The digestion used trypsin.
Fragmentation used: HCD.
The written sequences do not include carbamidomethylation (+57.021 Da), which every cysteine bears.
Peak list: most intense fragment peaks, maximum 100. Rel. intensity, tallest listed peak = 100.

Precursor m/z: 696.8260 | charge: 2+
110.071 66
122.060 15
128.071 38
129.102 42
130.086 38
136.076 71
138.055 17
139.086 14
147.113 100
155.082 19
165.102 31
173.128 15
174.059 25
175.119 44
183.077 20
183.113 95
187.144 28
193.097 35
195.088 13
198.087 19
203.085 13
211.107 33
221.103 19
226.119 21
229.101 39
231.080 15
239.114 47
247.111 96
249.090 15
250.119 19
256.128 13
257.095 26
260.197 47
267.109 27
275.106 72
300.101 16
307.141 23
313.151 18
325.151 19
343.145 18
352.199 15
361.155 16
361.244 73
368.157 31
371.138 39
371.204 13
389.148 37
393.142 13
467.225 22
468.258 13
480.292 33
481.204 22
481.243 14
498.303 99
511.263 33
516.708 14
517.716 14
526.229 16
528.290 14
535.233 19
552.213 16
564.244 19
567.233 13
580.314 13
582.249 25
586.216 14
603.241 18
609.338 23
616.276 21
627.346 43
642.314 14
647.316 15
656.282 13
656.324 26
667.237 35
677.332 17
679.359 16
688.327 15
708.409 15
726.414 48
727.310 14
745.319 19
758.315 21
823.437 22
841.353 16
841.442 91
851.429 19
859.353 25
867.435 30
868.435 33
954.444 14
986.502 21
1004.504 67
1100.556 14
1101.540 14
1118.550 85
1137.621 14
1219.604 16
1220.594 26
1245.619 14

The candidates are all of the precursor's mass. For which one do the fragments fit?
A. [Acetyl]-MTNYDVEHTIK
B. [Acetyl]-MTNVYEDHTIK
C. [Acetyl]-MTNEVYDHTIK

A; [Acetyl]-MTNYDVEHTIK.

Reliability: 0.99
Peaks accounted for: immonium H at 110.07 | y1-18 at 129.10 | y1-17 at 130.09 | immonium Y at 136.08 | y1 at 147.11 | b1 at 174.06 | internal HT-18 at 221.10 | internal HT at 239.11 | a2 at 247.11 | b2-18 at 257.10 | y2 at 260.20 | internal EH at 267.11 | b2 at 275.11 | internal HTI at 352.20 | a3 at 361.16 | y3 at 361.24 | internal EHT at 368.16 | b3-18 at 371.14 | b3 at 389.15 | internal NYD at 393.14 | internal VEHT at 467.23 | y4-18 at 480.29 | internal DVEH at 481.20 | internal EHTI at 481.24 | y4 at 498.30 | b8^2 at 516.71 | b4 at 552.21 | b9^2 at 567.23 | y5-18 at 609.34 | y5 at 627.35 | b5 at 667.24 | y6-18 at 708.41 | y6 at 726.41 | y7-18 at 823.44 | y7 at 841.44 | y8-18 at 986.50 | y8 at 1004.50 | y9 at 1118.55 | y10 at 1219.60